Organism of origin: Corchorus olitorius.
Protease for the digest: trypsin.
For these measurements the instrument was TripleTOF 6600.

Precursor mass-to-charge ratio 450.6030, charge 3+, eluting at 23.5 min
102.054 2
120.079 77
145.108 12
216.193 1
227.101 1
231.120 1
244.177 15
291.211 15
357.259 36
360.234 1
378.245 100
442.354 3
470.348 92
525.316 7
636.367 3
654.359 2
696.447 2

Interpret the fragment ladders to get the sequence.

The precursor's neutral mass is 1348.787 Da, given m/z 450.6030 and charge 3+.

y series, read from the C-terminus, starting from water plus a proton (19.018):
y1 291.211: +272.193 = K(+144.10)
y2 378.245: +87.034 = S
y3 525.316: +147.071 = F
y4 654.359: +129.043 = E
From the last y ion to the whole peptide (MH+): 695.44 = a gap (residues unknown)

b ions, from the N-terminus, starting at a proton (1.007):
b1 244.177: +243.170 = V with the terminal +144.10
b2 357.259: +113.082 = L/I
b3 470.348: +113.089 = L/I
b5 696.447: +226.099 = a mass that would fit E + P

Together the steps give [+144.1021]-VLL[gap 226.099]EFSK[+144.1021], with each open stretch written as its mass. Mass does not tell L from I, so L stands for either.

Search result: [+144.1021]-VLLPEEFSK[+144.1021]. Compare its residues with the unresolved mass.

226.099 = PE (calculated 226.095)
Its calculated mass is 1348.785 Da, and the precursor gives 1348.787.

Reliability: confident
Peak labels: 102.054 imm. E; 120.079 imm. F; 145.108 cleaved tag; 227.101 internal-PE; 244.177 b1; 291.211 y1; 357.259 b2; 360.234 y2-H2O; 378.245 y2; 442.354 a3; 470.348 b3; 525.316 y3; 654.359 y4; 696.447 b5